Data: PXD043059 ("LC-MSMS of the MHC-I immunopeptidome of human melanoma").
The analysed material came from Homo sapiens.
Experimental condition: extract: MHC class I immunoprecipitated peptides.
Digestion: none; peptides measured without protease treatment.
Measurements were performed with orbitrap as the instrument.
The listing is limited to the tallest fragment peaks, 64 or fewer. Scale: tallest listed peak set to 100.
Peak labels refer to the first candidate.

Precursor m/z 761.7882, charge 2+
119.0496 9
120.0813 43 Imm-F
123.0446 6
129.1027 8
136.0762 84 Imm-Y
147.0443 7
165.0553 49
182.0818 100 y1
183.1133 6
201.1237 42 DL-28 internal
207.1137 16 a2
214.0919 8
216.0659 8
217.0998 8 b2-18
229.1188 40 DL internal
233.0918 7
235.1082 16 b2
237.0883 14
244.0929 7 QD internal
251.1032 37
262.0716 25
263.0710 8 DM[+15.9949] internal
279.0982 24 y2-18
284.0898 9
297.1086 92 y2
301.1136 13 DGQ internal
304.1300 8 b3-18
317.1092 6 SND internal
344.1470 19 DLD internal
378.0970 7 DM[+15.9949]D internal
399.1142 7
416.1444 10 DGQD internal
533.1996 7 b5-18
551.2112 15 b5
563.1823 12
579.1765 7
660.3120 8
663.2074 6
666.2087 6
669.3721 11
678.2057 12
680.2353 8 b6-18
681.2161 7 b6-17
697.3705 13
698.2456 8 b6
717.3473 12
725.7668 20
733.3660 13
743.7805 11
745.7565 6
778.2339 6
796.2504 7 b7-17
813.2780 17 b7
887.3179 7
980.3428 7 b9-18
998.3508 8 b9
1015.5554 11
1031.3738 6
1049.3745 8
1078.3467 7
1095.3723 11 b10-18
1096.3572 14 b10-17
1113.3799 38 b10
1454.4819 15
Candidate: FSSNDM[+15.9949]DGQDLDY
Chance of being right: 99%
Formula: C62H87N15O28S; Mass error: +3.5 ppm; Intensity explained: 64%; Cleavages seen: 8 of 12; Organism: Homo sapiens; Residues the ladder does not order: F1-S2, S3-D5, G8-Q9